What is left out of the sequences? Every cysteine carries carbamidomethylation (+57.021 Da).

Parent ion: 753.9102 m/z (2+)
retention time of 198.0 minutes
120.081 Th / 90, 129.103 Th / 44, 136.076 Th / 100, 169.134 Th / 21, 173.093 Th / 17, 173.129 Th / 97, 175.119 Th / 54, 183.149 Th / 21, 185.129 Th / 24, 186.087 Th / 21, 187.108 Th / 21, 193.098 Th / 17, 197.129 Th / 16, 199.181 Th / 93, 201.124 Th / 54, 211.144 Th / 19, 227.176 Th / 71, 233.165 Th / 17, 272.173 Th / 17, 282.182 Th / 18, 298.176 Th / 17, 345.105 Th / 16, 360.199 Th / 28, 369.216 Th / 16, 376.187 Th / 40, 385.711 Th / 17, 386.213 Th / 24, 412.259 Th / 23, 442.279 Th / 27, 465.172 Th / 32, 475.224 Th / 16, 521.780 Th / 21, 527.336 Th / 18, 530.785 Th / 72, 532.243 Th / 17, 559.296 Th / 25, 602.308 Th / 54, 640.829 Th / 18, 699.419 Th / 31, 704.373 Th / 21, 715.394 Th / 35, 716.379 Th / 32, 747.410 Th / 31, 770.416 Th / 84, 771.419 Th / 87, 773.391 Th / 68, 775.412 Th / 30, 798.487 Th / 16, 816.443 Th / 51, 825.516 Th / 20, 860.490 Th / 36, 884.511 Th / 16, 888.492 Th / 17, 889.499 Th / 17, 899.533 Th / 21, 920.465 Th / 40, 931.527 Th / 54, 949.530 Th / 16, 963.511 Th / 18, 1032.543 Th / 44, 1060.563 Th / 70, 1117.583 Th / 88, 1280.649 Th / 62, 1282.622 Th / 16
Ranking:
1. LLYGPFTICGPLR (0.99)
Modifications: only the fixed ones | Molecular formula: C71H111N17O17S | Calculated mass: 1505.8065 Da | Bond coverage: 9 of 12 | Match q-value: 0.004 | Neutral mass: 1505.806 Da | Specificity: one end was not made by the enzyme
Identified fragments: 175.119: y1 +R | 442.279: y4 +GPL | 602.308: y5 +C | 715.394: y6 +I | 816.443: y7 +T | 963.511: y8 +F | 1060.563: y9 +P | 530.785: y9^2+ | 1117.583: y10 +G | 559.296: y10^2+ | 1280.649: y11 +Y | 640.829: y11^2+ | 227.176: b2 +LL | 521.780: y9-18^2+ | 199.181: a2 | 183.149: int PL-28 | 211.144: int PL | 120.081: immonium F | 136.076: immonium Y

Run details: Conditions of this sample: organism: Synechococcus; treatment: cyanophage infection. Cleaved with trypsin. Setup: Q Exactive, HCD.